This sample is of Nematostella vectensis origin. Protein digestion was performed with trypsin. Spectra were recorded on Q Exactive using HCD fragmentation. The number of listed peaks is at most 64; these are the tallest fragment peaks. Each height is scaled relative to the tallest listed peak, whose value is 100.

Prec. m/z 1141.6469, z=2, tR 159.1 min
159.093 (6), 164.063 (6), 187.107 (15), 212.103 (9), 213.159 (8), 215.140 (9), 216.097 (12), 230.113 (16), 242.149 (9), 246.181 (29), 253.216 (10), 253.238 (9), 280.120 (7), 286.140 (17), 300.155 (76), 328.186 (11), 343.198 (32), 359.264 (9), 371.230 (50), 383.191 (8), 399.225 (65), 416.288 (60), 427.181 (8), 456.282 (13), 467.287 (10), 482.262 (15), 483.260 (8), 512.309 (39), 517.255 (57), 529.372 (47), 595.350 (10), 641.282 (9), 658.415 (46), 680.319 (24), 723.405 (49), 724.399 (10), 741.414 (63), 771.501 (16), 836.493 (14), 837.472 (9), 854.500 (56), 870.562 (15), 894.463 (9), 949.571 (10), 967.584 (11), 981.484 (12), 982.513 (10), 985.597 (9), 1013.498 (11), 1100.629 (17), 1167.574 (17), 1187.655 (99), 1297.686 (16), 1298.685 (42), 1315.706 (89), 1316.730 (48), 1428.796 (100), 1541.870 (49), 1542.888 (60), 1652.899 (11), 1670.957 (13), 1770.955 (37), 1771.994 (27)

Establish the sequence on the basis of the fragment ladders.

The precursor ion (m/z 1141.6469, charge 2+) has a neutral mass of 2281.279 Da.

y-ion ladder, read starting at the C-terminus, from H2O plus a proton (19.018):
y2 246.181: +227.163 = a gap that may be K + V (this step gives no order)
y3 359.264: +113.083 = L/I
y4 416.288: +57.024 = G
y5 529.372: +113.084 = L/I
y6 658.415: +129.043 = E
y7 771.501: +113.086 = L/I
y8 870.562: +99.061 = V
y9 985.597: +115.035 = D
y10 1100.629: +115.032 = D
y11 1187.655: +87.026 = S
y12 1315.706: +128.051 = Q
y13 1428.796: +113.090 = L/I
y14 1541.870: +113.074 = L/I
What remains between the final y ion and the whole peptide (MH+)? 740.42 = a stretch of undetermined residues

Reading the b ions from the N-terminus, with a proton (1.007) as the start:
b 300.155: +299.148 = a gap that may be L/I + W (this step gives no order)
b 399.225: +99.070 = V
b 512.309: +113.084 = L/I
b 741.414: +229.105 = a gap that may be Q + T (this step gives no order)
b 854.500: +113.086 = L/I
b 967.584: +113.084 = L/I
b 1297.686: +330.102 = a stretch of undetermined residues

Result: {299.148}VL{229.105}LLQSDDVLELGL{227.163}, incomplete where a mass is shown. I and L are not distinguished.

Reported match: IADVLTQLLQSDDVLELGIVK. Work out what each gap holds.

299.148 Da is IAD, whose residues add up to 299.148.
229.105 Da is TQ, whose residues add up to 229.106.
227.163 Da is VK, whose residues add up to 227.163.
Calculated mass 2281.278 Da; observed 2281.279 Da.

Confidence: very high, 99%
Peak identities: internal-TQ-H2O 212.10; internal-VL 213.16; internal-LT 215.14; internal-QS 216.10; internal-TQ 230.11; internal-QL 242.15; y2 246.18; internal-ADV 286.14; b3 300.16; internal-DVL 328.19; internal-LTQ 343.20; y3 359.26; a4 371.23; b4 399.23; y4 416.29; internal-LTQL 456.28; b5 512.31; y5 529.37; b6-H2O 595.35; y6 658.42; b7-H2O 723.41; b7-NH3 724.40; b7 741.41; y7 771.50; b8-H2O 836.49; b8-NH3 837.47; b8 854.50; y8 870.56; b9-H2O 949.57; b9 967.58; y9 985.60; y10 1100.63; y11 1187.66; b12 1297.69; y12-NH3 1298.69; y12 1315.71; y13 1428.80; y14 1541.87; y15-NH3 1652.90